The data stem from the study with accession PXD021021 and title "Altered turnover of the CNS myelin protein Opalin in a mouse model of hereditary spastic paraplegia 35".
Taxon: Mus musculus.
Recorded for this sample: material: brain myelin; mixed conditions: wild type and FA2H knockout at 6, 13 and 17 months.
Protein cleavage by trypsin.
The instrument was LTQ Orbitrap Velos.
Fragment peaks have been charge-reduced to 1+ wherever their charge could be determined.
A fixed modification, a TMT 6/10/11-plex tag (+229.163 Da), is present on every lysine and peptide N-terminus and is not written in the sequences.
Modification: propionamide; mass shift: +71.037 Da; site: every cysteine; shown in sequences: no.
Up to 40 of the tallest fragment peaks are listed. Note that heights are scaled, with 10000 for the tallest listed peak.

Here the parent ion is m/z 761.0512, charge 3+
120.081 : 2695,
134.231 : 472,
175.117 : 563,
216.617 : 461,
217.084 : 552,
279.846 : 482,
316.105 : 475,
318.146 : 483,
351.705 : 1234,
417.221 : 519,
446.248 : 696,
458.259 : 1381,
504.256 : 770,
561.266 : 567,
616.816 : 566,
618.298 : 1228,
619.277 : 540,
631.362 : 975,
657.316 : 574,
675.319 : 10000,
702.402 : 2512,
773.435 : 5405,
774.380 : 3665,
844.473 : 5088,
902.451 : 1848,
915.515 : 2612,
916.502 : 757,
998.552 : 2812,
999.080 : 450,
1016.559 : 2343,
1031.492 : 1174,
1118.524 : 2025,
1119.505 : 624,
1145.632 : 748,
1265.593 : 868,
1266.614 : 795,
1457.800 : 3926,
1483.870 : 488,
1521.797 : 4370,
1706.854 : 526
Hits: {"QTTAAAAATFSEQVGGGSGGAGR": "firm"}
Modifications: only the fixed ones | Formula: C91[13C]4H154N29[15N]O35 | Monoisotopic mass: 2280.1297 Da | Error: +0.9 ppm | Intensity explained: 72% | Order not fixed by the main ion series: Q1-A4, G19-G22
Fragment assignments:
175.117 → y1
417.221 → y5
504.256 → y6
618.298 → y8
675.319 → y9
774.380 → y10
902.451 → y11
1031.492 → y12
1118.524 → y13
1265.593 → y14
631.362 → b4
702.402 → b5
773.435 → b6
844.473 → b7
915.515 → b8
1016.559 → b9
657.316 → y9-H2O
998.552 → b9-H2O
1145.632 → b10-H2O
217.084 → SE internal
120.081 → immonium F